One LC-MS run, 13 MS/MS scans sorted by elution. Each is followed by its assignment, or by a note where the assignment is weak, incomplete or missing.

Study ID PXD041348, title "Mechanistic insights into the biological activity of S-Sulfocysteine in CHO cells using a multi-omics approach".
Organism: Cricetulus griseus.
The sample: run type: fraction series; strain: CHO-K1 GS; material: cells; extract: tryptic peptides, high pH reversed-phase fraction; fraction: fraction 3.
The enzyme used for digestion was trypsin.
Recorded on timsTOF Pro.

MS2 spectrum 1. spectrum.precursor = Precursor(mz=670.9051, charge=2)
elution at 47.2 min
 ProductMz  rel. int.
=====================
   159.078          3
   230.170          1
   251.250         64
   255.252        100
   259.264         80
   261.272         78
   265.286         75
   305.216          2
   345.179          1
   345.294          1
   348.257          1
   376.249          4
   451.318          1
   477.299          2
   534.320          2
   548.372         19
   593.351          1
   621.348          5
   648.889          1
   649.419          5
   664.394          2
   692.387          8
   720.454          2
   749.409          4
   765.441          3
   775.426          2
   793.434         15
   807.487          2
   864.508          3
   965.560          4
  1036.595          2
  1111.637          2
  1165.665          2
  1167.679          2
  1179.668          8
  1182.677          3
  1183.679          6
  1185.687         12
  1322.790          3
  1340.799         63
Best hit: [TMTpro]-ATGSATPK[TMTpro] [very likely]
Theoretical neutral mass: 1339.7957 Da; Bond coverage: 7 of 7
Marked peaks:
p 1340.799
y2 548.372
b6 793.434
b5 692.387
y3 649.419
b4 621.348
b1 376.249
y7 965.560
y6 864.508
a6 765.441
y4 720.454
a5 664.394
b2 477.299
b6-18 775.426
b3 534.320
intact tag 305.216
y5 807.487
y1 451.318
a1 348.257

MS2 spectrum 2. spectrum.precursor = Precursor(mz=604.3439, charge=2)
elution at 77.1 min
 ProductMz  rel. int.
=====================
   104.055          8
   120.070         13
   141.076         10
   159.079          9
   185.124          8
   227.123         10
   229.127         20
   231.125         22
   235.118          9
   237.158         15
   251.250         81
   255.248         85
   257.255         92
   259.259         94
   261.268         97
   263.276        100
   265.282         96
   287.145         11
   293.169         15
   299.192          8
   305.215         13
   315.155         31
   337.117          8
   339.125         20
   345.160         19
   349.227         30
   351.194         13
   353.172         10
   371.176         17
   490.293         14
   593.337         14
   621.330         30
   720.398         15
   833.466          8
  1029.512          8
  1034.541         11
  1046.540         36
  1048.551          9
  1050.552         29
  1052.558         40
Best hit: [TMTpro]-ANMVLEAR [very likely]
Theoretical neutral mass: 1206.6715 Da; Bond coverage: 3 of 7
Marked peaks:
b3 621.330
y2-17 229.127
b4 720.398
b2 490.293
a3 593.337
intact tag 305.215
immonium M 104.055

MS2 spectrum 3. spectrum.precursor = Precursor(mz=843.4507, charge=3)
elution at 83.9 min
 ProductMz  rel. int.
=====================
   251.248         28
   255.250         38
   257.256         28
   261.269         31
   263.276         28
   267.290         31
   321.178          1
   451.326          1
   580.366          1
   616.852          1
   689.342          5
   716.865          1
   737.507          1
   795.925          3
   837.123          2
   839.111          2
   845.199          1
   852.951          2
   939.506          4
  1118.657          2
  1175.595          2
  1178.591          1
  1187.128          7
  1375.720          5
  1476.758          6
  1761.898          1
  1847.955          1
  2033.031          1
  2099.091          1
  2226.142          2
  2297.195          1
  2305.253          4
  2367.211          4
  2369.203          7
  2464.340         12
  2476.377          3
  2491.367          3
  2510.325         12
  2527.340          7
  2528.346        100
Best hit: [TMTpro]-K[TMTpro]DMYNDTLNGSTEK[TMTpro] [very likely]
Theoretical neutral mass: 2527.3410 Da; Bond coverage: 7 of 13
Marked peaks:
p 2528.346
b7 1476.758
b6 1375.720
y6 939.506
y1 451.326
y2 580.366
b1 737.507
b11 1847.955

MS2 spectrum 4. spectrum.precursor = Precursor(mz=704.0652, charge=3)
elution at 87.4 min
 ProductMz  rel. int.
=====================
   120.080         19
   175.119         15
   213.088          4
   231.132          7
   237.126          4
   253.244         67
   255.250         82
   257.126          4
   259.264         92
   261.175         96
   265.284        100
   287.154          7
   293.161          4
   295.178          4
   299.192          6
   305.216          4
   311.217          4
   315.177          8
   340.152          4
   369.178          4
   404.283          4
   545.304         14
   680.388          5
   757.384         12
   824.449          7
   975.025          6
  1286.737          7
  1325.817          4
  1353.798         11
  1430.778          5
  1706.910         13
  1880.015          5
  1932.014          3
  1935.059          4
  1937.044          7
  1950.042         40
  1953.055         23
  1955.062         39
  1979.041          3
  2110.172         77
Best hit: [TMTpro]-VFEGSPK[TMTpro]PDEQLR [very likely]
Theoretical neutral mass: 2109.1715 Da; Bond coverage: 6 of 12; Organism: Cricetulus griseus
Marked peaks:
p 2110.172
immonium F 120.080
y1 175.119
y4 545.304
y12 1706.910
y6 757.384
b7 1353.798
b5 824.449
y8 1286.737
y10 1430.778
b3 680.388
b1 404.283
intact tag 305.216

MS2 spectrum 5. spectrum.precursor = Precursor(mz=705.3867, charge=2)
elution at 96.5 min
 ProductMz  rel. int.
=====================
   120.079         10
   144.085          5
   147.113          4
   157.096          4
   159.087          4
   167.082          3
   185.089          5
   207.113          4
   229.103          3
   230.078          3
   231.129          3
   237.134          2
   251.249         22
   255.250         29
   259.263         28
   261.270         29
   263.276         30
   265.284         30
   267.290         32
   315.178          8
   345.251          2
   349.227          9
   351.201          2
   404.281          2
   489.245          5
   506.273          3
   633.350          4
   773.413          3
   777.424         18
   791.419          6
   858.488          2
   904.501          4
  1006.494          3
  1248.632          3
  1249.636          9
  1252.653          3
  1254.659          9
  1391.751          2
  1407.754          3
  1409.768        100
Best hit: [TMTpro]-VNDASLPSFR [very likely]
Theoretical neutral mass: 1408.7635 Da; Bond coverage: 4 of 9
Marked peaks:
p 1409.768
y7 777.424
immonium F 120.079
b5 791.419
y4-17 489.245
b6 904.501
b3 633.350
y9 1006.494
y4 506.273
b5-18 773.413
b1 404.281

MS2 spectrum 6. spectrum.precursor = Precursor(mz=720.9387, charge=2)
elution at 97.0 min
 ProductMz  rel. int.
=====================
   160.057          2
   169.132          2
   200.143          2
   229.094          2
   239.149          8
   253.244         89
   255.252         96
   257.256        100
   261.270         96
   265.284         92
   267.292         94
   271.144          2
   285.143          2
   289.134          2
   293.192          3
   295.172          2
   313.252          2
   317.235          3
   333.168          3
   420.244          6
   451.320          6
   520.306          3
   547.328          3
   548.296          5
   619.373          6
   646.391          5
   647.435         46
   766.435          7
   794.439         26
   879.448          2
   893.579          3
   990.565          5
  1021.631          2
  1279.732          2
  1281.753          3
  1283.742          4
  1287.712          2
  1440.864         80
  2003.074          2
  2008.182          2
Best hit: [TMTpro]-DQVFPVK[TMTpro] [very likely]
Theoretical neutral mass: 1439.8633 Da; Bond coverage: 4 of 6
Marked peaks:
p 1440.864
y3 647.435
b4 794.439
b1 420.244
a3 619.373
y1 451.320
b2 548.296
b6 990.565
a2 520.306
y5 893.579
y6 1021.631

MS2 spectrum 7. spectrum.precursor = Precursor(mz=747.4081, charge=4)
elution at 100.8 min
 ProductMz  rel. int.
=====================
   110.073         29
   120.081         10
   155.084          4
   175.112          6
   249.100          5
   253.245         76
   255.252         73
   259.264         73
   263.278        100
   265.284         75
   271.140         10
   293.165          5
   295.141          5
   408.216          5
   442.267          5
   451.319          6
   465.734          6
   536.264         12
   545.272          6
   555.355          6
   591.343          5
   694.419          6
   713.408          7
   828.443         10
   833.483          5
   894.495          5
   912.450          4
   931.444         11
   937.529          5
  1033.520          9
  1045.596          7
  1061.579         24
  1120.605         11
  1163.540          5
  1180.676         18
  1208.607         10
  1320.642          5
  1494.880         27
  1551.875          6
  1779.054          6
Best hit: [TMTpro]-GTQHSDMFLLK[TMTpro]PEEAGEGK[TMTpro] [very likely]
Theoretical neutral mass: 2985.6051 Da; Bond coverage: 8 of 18; Organism: Cricetulus griseus
Marked peaks:
immonium H 110.073
immonium F 120.081
b6^2+ 465.734
y11 1779.054
y1 451.319
y4 694.419
b5^2+ 408.216
y6 894.495
b3 591.343
y10^2+ 833.483
b6-18 912.450

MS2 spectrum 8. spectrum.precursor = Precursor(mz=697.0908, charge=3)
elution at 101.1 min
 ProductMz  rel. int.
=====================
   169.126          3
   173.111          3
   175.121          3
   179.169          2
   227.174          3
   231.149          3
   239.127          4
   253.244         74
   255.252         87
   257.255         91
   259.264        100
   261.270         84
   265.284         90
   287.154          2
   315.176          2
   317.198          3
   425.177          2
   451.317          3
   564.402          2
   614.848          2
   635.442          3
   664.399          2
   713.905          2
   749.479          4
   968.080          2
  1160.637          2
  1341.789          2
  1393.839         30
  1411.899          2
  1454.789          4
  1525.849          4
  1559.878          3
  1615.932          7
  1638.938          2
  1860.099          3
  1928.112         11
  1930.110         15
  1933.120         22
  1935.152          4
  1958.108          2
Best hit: [TMTpro]-MTK[TMTpro]EELNALK[TMTpro] [very likely]
Theoretical neutral mass: 2088.2434 Da; Bond coverage: 4 of 9
Marked peaks:
y4 749.479
b8 1525.849
b7 1454.789
y1 451.317
y3 635.442
b9 1638.938
y2 564.402

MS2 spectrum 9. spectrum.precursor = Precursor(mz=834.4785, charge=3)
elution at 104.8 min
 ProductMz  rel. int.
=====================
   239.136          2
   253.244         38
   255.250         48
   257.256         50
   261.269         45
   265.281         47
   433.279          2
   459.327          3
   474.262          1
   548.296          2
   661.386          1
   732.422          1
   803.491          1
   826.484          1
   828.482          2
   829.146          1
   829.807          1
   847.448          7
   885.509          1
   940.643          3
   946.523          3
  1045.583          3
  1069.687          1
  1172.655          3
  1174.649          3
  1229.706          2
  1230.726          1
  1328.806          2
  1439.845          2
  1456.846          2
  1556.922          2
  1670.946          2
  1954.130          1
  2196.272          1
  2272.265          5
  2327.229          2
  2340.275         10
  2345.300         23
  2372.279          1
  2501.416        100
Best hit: [TMTpro]-QDLADVVQVC[Carbamidomethyl]EGK[TMTpro]K[TMTpro] [very likely]
Theoretical neutral mass: 2500.4141 Da; Bond coverage: 10 of 13
Marked peaks:
p 2501.416
b5 847.448
y3 940.643
b6 946.523
b7 1045.583
y5 1229.706
b2 548.296
y7 1456.846
p-18^3+ 828.482
b1 433.279
b3 661.386
b4 732.422
y12 1954.130
y4 1069.687
y10^2+ 885.509

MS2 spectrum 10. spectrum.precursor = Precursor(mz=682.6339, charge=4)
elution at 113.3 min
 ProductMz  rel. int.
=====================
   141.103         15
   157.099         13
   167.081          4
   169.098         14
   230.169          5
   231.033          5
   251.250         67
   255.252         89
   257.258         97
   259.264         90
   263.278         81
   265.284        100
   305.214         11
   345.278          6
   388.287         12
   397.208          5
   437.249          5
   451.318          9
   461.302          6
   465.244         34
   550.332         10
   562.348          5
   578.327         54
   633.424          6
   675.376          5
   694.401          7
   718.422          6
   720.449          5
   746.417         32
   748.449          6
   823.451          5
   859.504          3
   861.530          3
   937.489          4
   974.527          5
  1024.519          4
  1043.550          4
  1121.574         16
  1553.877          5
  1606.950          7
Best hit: [TMTpro]-C[Carbamidomethyl]IPALDSLK[TMTpro]PSNEDQK[TMTpro] [near certain]
Theoretical neutral mass: 2726.5095 Da; Bond coverage: 13 of 15
Marked peaks:
b2 578.327
b1 465.244
b4 746.417
y7 1121.574
intact tag 305.214
a2 550.332
y1 451.318
y3 694.401
b9 1606.950
int. DSLK[TMTpro] 748.449
int. SLK[TMTpro] 633.424
a4 718.422
y8 1553.877
y4 823.451
a1 437.249
y2-17 562.348
int. PALD 397.208
b3 675.376
b6 974.527
b7-18 1043.550
y6 1024.519
y5 937.489
b5 859.504

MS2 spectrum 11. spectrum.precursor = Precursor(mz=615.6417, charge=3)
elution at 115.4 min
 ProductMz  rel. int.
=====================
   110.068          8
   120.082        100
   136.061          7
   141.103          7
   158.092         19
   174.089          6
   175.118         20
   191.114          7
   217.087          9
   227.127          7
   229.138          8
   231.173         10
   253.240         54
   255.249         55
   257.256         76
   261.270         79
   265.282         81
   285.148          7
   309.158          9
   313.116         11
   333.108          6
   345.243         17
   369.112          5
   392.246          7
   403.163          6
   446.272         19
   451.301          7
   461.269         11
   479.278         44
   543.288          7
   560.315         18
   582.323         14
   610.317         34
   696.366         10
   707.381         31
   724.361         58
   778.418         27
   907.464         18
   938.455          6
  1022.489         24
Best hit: [TMTpro]-SSMNVDEAFNSLAR [near certain]
Theoretical neutral mass: 1843.9059 Da; Bond coverage: 11 of 13
Marked peaks:
immonium F 120.082
b4 724.361
b2 479.278
b3 610.317
y6 707.381
y7 778.418
y9 1022.489
y1 175.118
y1-17 158.092
y4 446.272
y8 907.464
y5 560.315
a3 582.323
b2-18 461.269
a4 696.366
b1 392.246
y5-17 543.288
b6 938.455

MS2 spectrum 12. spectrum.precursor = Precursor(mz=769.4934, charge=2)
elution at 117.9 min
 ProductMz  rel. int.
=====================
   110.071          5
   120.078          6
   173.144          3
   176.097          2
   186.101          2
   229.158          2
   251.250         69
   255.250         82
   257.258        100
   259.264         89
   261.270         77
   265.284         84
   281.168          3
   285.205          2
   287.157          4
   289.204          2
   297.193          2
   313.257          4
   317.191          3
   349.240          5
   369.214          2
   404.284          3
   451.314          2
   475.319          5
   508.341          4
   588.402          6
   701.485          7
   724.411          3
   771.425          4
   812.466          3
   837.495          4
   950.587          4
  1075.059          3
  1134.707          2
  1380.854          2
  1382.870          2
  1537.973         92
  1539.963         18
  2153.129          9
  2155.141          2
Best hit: [TMTpro]-VAIIITDGK[TMTpro] [very likely]
Theoretical neutral mass: 1536.9736 Da; Bond coverage: 7 of 8
Marked peaks:
p 1537.973
b4 701.485
b3 588.402
b2 475.319
y5 837.495
y6 950.587
y2 508.341
y4 724.411
b1 404.284
y1 451.314
y8 1134.707

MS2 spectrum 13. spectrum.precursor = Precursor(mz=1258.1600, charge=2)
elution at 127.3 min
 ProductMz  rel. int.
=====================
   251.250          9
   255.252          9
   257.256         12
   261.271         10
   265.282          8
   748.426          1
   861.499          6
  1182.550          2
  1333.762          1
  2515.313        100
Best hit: [TMTpro]-AGDTVIPLYVPQC[Carbamidomethyl]GEC[Carbamidomethyl]K[TMTpro] [toss-up]
Marked peaks:
p 2515.313
b6 861.499
y7 1182.550
b5 748.426
b10 1333.762